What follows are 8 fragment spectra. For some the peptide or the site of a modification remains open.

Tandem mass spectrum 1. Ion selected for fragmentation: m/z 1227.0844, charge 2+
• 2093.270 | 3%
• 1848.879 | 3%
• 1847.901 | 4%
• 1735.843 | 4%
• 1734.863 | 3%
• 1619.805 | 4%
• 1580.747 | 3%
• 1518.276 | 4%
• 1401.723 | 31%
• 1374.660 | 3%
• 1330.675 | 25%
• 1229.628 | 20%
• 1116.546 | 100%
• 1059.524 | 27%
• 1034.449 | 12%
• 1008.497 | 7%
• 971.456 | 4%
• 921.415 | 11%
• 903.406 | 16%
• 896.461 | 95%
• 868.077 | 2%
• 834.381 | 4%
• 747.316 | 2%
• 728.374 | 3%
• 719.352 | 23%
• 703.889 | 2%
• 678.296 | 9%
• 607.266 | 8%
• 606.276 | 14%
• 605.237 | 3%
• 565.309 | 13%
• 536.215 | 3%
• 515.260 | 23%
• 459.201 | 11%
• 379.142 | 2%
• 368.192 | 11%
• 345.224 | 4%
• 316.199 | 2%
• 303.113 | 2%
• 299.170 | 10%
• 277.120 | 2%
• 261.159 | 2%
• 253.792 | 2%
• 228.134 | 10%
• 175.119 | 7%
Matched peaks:
  175.12 y1+ +R
  345.22 y3+ +GI
  565.31 y5+ +GY
  728.37 y6+ +Y
  896.46 y8+ +PA
  1059.52 y9+ +Y
  1116.55 y10+ +G
  1229.63 y11+ +L
  1330.68 y12+ +T
  1401.72 y13+ +A
  1619.81 y15+ +SM
  1847.90 y17+ +LD
  228.13 b2+ +[Carbamyl]-LA
  299.17 b3+ +A
  459.20 b4+ +C[Carbamidomethyl]
  606.28 b5+ +F
  719.35 b6+ +L
  834.38 b7+ +D
  921.42 b8+ +S
  903.41 b8-H2O+
  1034.45 b9-H2O+
  261.16 int. FL
  303.11 int. AAC[Carbamidomethyl]
  379.14 int. AC[Carbamidomethyl]F
  536.22 int. C[Carbamidomethyl]FLD
Match: [Carbamyl]-LAAC[Carbamidomethyl]FLDSMATLGYPAYGYGIR
Confidence in the match: 0.90
Matched intensity: 82% | Residues the ladder does not order: L1-A2, P15-A16, G18-Y19, G20-I21

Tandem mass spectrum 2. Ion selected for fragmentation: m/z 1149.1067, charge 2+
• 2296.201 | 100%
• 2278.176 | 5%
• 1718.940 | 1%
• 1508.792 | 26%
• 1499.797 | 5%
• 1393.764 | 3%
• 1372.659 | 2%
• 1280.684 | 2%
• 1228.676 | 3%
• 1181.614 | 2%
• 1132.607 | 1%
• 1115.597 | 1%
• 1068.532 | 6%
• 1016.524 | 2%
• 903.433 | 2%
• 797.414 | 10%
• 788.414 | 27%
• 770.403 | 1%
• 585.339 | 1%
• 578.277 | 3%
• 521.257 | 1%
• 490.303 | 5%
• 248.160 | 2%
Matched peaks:
  248.16 y2+ +TK
  521.26 y5+ +GSE
  578.28 y6+ +G
  788.41 y8+ +PL
  903.43 y9+ +D
  1016.52 y10+ +L
  1115.60 y11+ +V
  1228.68 y12+ +L
  1499.80 y15+ +GVD
  585.34 b5+
  797.41 b7+ +PD
  1068.53 b10+ +GVD
  1181.61 b11+ +L
  1280.68 b12+ +V
  1393.76 b13+ +L
  1508.79 b14+ +D
  1718.94 b16+ +PL
  770.40 y8-H2O+
  2296.20 prec+
Match: VREISPDGVDLVLDPLGGSETK picked at isotope +1
Confidence in the match: 0.90
Matched intensity: 94% | Residues the ladder does not order: V1-S5, P6-D7, G8-D10, P15-L16, G18-E20, T21-K22

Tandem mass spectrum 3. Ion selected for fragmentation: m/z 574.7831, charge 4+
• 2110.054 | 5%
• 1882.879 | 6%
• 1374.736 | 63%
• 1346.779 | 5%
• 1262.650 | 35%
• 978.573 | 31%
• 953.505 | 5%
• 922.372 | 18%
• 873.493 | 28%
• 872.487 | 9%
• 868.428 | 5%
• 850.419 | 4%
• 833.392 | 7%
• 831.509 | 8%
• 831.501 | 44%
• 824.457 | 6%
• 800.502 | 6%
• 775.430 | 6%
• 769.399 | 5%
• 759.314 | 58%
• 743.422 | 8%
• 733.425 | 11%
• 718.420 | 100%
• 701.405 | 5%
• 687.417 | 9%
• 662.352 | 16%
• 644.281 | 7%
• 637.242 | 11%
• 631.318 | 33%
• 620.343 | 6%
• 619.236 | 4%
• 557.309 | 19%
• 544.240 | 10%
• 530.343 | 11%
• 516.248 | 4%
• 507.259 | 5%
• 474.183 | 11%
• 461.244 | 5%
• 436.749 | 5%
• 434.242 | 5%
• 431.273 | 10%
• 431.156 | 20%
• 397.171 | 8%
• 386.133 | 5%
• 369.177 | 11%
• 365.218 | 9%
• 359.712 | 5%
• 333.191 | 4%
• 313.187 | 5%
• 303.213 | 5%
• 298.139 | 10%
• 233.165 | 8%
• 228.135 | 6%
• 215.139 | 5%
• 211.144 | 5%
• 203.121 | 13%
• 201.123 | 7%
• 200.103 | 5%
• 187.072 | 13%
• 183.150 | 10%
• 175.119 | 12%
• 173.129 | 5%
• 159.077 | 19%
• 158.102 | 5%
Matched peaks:
  175.12 y1+ +R
  303.21 y2+ +K
  431.27 y3+ +Q
  530.34 y4+ +V
  718.42 y6+ +ST
  359.71 y6++
  831.50 y7+ +I
  978.57 y8+ +F
  631.32 y11++ +N[Ammonia-loss]GE
  1374.74 y12+ +L
  769.40 y13++ +Y
  1882.88 y16+ +DDD
  2110.05 y18+ +VK
  187.07 b2+ +DA
  644.28 b6+
  759.31 b7+ +D
  922.37 b8+ +Y
  701.41 y6-NH3+
  159.08 a2+
  173.13 int. IS-CO
  201.12 int. IS
  228.14 int. VQ
  397.17 int. LN[Ammonia-loss]GE
  431.16 int. N[Ammonia-loss]GEF
  474.18 int. KDDD
Match: DAVKDDDYLN[Ammonia-loss]GEFISTVQKR
Confidence in the match: 0.70
Runners-up: other (prob. 0.30)

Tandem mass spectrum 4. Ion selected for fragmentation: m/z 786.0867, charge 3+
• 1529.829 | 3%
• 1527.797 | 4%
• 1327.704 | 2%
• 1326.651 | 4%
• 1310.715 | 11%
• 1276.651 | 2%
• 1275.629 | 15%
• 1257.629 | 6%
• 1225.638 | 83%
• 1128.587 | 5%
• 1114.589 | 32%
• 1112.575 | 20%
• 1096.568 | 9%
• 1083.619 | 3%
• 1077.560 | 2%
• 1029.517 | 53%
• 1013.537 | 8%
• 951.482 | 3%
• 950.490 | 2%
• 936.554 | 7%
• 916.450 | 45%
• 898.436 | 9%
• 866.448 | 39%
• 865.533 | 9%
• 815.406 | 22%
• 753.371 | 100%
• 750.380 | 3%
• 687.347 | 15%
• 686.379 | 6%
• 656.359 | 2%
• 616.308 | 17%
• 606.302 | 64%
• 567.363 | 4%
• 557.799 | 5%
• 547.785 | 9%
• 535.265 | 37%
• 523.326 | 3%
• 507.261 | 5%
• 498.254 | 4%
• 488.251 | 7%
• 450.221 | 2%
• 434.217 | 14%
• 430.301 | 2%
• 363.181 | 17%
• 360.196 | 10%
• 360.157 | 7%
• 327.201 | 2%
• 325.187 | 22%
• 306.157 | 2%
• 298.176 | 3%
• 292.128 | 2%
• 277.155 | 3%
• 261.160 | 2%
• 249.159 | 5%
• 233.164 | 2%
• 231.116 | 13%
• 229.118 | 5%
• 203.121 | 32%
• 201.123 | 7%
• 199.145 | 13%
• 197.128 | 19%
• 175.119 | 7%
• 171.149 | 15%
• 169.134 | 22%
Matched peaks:
  175.12 y1+ +R
  306.16 y2+ +M
  363.18 y3+ +G
  434.22 y4+ +A
  535.27 y5+ +T
  606.30 y6+ +A
  753.37 y7+ +F
  866.45 y8+ +L
  1029.52 y9+ +Y
  1128.59 y10+ +V
  687.35 y18+++
  199.15 b2+ +VV
  523.33 b5+ +PVQ
  1013.54 b9+
  1114.59 b10+ +T
  1096.57 b10-H2O+
  171.15 a2+
  169.13 int. VP-CO
  197.13 int. VP
  233.16 int. LF-CO
  249.16 int. YL-CO
  261.16 int. LF
  277.16 int. YL
  292.13 int. QY
  325.19 int. PVQ
  488.25 int. PVQY
  616.31 int. PVQYQ
Match: VVPVQYQAQTP[Oxidation]VYLFATAGMR picked at isotope +1
Confidence in the match: 0.35
Runners-up: other (prob. 0.65)

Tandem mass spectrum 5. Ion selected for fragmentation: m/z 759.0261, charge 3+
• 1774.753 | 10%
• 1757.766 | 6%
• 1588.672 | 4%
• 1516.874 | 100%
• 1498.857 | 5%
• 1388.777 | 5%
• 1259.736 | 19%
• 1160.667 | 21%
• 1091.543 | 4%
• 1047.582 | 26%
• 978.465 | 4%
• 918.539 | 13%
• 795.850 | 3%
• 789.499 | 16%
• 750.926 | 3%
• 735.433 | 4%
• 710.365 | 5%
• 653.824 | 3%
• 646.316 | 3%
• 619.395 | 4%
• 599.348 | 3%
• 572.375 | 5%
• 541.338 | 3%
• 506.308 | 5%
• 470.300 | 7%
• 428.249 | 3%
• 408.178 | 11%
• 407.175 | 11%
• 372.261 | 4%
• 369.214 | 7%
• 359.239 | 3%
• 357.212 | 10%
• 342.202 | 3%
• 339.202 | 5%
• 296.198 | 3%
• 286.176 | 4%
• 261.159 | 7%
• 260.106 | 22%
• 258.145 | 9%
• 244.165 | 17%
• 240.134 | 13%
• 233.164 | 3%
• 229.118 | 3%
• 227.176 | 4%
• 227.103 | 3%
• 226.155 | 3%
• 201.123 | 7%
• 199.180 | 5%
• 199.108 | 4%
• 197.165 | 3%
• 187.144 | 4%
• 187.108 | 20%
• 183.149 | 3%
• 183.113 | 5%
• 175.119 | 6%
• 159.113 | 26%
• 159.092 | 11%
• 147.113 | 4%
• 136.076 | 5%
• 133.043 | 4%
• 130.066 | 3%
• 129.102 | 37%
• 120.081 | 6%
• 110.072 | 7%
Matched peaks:
  147.11 y1+ +K
  244.17 y2+ +P
  372.26 y3+ +K
  572.38 y5+ +SL
  735.43 y6+ +Y
  1588.67 y13+
  1774.75 y14+ +W
  187.11 b2+ +SV
  286.18 b3+ +V
  129.10 y1-H2O+
  226.16 y2-H2O+
  369.21 b4-H2O+
  159.11 a2+
  133.04 imm(C(cam))
  136.08 imm(Y)
  159.09 imm(W)
Match: SVVTLWSDC[Carbamidomethyl]C[Carbamidomethyl]EAMYSLKPK picked at isotope +1
Confidence in the match: 0.99
Matched intensity: 28% | Residues the ladder does not order: S1-V2, T4-L5, S7-M13, S15-L16

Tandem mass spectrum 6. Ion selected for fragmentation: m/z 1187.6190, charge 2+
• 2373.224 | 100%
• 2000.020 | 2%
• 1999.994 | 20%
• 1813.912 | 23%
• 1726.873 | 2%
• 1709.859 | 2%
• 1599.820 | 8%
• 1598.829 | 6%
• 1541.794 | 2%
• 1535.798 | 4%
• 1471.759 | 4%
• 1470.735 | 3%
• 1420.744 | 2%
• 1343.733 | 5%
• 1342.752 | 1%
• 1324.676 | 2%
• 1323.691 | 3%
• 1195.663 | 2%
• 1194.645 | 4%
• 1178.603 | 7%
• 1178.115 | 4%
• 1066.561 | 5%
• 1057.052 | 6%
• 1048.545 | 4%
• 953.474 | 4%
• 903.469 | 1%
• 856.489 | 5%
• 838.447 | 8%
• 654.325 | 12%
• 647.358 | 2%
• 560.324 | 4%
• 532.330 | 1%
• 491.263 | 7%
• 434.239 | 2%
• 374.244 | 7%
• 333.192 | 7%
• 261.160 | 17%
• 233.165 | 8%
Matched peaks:
  333.19 y2+ +WK
  434.24 y3+ +T
  491.26 y4+ +G
  654.33 y5+ +Y
  838.45 y7+ +AI
  953.47 y8+ +D
  1066.56 y9+ +L
  1194.65 y10+ +K
  1323.69 y11+ +E
  1470.74 y12+ +F
  1541.79 y13+ +A
  1598.83 y14+ +G
  1726.87 y15+ +Q
  1813.91 y16+ +S
  1999.99 y17+ +W
  1057.05 y18++ +I
  261.16 b2+ +FI
  374.24 b3+ +I
  560.32 b4+ +W
  647.36 b5+ +S
  903.47 b8+ +QGA
  1420.74 b12+
  1535.80 b13+ +D
  1048.55 y9-H2O+
  1709.86 y15-NH3+
  233.17 a2+
  532.33 a4+
  1178.12 prec-H2O++
  1178.60 prec-NH3++
  2373.22 prec+
  1599.82 y14+ M+1
Match: FIIWSQGAFEKLDAIYGTWK picked at isotope +1
Confidence in the match: 0.99
Matched intensity: 93% | Residues the ladder does not order: F1-I2, A14-I15, W19-K20

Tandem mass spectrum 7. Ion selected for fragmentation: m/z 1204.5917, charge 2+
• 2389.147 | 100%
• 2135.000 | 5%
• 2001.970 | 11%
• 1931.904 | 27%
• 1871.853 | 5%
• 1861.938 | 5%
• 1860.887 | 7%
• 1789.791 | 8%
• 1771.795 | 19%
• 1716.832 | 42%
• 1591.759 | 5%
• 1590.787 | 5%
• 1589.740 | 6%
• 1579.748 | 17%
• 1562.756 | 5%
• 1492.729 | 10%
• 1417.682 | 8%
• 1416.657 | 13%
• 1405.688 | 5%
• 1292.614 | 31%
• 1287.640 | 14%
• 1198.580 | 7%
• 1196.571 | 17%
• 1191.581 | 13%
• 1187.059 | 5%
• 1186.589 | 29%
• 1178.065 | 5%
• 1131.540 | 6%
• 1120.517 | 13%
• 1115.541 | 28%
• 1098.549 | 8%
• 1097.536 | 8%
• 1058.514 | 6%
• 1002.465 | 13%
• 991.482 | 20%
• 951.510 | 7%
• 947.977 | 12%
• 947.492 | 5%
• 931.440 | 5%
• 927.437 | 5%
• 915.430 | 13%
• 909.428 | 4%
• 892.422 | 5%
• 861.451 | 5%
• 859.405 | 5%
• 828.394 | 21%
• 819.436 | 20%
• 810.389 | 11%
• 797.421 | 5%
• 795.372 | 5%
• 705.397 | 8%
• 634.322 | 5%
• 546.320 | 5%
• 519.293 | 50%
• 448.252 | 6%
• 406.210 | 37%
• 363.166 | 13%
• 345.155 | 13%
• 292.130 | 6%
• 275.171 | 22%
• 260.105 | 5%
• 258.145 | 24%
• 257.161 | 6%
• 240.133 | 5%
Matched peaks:
  275.17 y2+ +QK
  406.21 y3+ +M
  519.29 y4+ +L
  705.40 y6+ +SV
  819.44 y7+ +N
  991.48 y9+ +GD
  1120.52 y10+ +E
  1191.58 y11+ +A
  1292.61 y12+ +T
  1405.69 y13+ +I
  1492.73 y14+ +S
  1579.75 y15+ +S
  1716.83 y16+ +H
  1860.89 y18+ +GS
  1931.90 y19+ +A
  1058.51 y21++ +AI
  292.13 b3+ +FGS
  363.17 b4+ +A
  828.39 b9+
  915.43 b10+ +S
  1002.47 b11+ +S
  1115.54 b12+ +I
  1287.64 b14+ +TA
  1416.66 b15+ +E
  1789.79 b19+
  2001.97 b21+ +VL
  257.16 y2-H2O+
  258.15 y2-NH3+
  1562.76 y15-NH3+
  345.16 b4-H2O+
  810.39 b9-H2O+
  1097.54 b12-H2O+
  1198.58 b13-H2O+
  1771.80 b19-H2O+
  1871.85 b20-NH3+
  260.11 int. MQ
  1098.55 b12-H2O+ M+1
Match: FGSAIAGSHSSITAEGDNSVLMQK picked at isotope +1
Confidence in the match: 0.90
Matched intensity: 67% | Residues the ladder does not order: F1-S3, G7-S8, G16-D17, Q23-K24

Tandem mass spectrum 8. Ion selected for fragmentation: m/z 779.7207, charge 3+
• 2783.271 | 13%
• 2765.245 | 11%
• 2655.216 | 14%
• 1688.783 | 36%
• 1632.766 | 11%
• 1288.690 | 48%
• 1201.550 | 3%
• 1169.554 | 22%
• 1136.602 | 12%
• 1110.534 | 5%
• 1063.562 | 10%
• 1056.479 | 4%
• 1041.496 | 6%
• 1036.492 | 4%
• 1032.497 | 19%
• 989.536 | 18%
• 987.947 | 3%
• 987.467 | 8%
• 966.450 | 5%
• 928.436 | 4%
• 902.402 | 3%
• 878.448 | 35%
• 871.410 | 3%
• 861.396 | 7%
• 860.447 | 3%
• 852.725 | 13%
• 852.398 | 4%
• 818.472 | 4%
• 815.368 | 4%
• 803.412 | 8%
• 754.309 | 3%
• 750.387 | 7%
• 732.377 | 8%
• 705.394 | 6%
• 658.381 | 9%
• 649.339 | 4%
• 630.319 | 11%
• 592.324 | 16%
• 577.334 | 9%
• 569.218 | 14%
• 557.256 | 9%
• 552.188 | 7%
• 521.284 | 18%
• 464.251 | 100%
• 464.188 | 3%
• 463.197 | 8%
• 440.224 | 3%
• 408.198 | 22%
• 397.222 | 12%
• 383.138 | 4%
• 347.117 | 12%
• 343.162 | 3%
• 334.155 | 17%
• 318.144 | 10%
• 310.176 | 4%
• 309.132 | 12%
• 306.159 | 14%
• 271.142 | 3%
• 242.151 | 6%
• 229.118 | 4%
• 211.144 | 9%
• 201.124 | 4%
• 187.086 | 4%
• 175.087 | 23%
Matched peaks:
  310.18 y2+ +YK
  464.25 y4+ +PG
  577.33 y5+ +I
  705.39 y6+ +Q
  818.47 y7+ +L
  989.54 y9+ +GN
  1136.60 y10+ +F
  1688.78 y15+
  309.13 b3+ +[Carbamyl]-GAH
  408.20 b4+ +V
  521.28 b5+ +I
  592.32 b6+ +A
  649.34 b7+ +G
  750.39 b8+ +T
  878.45 b10+ +AG
  1041.50 b11+ +Y
  1201.55 b12+ +C[Carbamidomethyl]
  1632.77 b16+
  1110.53 y21-NH3++
  732.38 b8-H2O+
  803.41 b9-H2O+
  860.45 b10-H2O+
  928.44 b18-H2O++
  211.14 int. IP
  242.15 int. LQ
  318.14 int. PGY
Match: [Carbamyl]-GAHVIAGTAGYC[Carbamidomethyl]FGNLQIPGYK
Confidence in the match: 0.85
Runners-up: other (prob. 0.15)
Matched intensity: 51% | Residues the ladder does not order: G1-H3, A9-G10, G14-N15, P19-G20, Y21-K22

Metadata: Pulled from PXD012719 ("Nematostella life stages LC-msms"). Biological source: Nematostella vectensis. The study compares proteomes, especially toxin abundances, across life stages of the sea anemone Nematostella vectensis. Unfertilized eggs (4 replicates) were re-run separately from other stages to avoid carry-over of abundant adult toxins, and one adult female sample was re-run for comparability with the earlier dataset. Protease for the digest: trypsin. Recorded on Q Exactive. Fragment m/z values are singly charged equivalents where a charge could be assigned, and as recorded otherwise.